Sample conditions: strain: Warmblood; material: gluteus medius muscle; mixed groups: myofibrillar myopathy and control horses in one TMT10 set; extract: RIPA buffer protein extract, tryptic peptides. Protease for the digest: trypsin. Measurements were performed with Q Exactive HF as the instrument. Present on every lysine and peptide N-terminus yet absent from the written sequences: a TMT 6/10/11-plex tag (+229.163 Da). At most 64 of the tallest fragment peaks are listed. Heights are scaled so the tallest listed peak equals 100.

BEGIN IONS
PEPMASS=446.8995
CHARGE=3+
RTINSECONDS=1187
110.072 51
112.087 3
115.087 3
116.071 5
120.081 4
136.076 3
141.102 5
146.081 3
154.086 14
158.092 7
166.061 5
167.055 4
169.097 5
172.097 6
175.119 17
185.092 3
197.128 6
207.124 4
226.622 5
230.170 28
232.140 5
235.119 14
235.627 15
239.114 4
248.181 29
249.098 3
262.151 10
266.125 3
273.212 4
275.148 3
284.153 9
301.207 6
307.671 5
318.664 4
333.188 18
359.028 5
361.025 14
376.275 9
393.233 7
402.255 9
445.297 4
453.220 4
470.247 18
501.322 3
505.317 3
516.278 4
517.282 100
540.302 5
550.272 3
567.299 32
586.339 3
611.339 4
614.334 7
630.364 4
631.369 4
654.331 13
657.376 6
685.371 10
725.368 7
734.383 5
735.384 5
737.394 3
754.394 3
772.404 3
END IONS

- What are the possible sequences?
  ATDPASPHTGR
Estimated probability: 0.99

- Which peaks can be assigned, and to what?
  m/z 517.282: b3
m/z 110.072: immonium H
m/z 567.299: y5
m/z 230.170: tag ion
m/z 470.247: y4
m/z 333.188: y3
m/z 175.119: y1
m/z 235.627: y4^2
m/z 235.119: internal PH
m/z 654.331: y6
m/z 685.371: b5
m/z 284.153: y5^2
m/z 402.255: b2
m/z 614.334: b4
m/z 158.092: y1-NH3
m/z 725.368: y7
m/z 301.207: b1
m/z 657.376: a5
m/z 226.622: y4-H2O^2
m/z 169.097: internal PA
m/z 232.140: y2
m/z 141.102: internal PA-CO
m/z 239.114: internal HT
m/z 273.212: a1
m/z 207.124: internal PH-CO
m/z 453.220: y4-NH3
m/z 318.664: y6-H2O^2
m/z 112.087: immonium R-NH3
m/z 275.148: y5-H2O^2
m/z 586.339: a4
m/z 772.404: b6
m/z 754.394: b6-H2O
m/z 550.272: y5-NH3
m/z 185.092: internal SP